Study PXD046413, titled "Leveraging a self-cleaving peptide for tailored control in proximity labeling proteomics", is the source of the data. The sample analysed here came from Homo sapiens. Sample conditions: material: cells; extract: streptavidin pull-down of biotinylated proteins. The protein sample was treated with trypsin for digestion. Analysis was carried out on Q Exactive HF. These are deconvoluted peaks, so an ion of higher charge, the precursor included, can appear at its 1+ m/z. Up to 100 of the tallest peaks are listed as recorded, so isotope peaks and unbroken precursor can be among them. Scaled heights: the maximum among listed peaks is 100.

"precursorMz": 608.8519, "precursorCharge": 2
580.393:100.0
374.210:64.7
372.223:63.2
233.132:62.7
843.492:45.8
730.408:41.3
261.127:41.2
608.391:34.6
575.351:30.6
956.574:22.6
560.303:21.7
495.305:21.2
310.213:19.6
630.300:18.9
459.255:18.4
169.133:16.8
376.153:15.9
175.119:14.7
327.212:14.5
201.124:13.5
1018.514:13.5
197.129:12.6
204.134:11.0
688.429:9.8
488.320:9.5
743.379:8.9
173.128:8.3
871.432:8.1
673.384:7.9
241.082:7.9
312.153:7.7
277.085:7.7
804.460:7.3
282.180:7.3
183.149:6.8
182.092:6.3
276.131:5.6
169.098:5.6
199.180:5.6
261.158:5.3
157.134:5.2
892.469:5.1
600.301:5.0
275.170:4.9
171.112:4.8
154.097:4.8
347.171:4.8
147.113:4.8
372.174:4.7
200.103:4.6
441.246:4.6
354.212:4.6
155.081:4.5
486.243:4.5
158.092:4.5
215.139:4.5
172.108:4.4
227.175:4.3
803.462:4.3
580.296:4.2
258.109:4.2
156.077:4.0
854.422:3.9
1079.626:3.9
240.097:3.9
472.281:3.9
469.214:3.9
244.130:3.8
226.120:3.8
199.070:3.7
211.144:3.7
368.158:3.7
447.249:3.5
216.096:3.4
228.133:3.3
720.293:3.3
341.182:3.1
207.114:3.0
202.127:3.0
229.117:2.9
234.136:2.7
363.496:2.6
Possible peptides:
* M(ox)LILGITSPAGK (very high)
Formula: C54H97N13O16S
Precursor error: -0.4 ppm
Matched intensity: 48%
Bonds covered: 10 of 11
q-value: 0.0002
Organism: Homo sapiens
Observed mass: 1215.689 Da
Peptide ends: one end was not made by the enzyme
Order taken from the database: M1-L2
Assignments: 147.11 (y1), 169.10 (int(PA)), 171.11 (int(LG)), 197.13 (b2-CH4SO), 199.18 (int(LI-CO)), 204.13 (y2), 215.14 (int(IT)), 226.12 (int(PAG)), 227.18 (int(LI)), 233.13 (a2), 234.14 (a2 isotope), 261.13 (b2), 275.17 (y3), 310.21 (b3-CH4SO), 354.21 (y4-H2O), 372.22 (y4), 374.21 (b3), 441.25 (y5-H2O), 459.26 (y5), 560.30 (y6), 673.38 (y7), 730.41 (y8), 843.49 (y9), 956.57 (y10)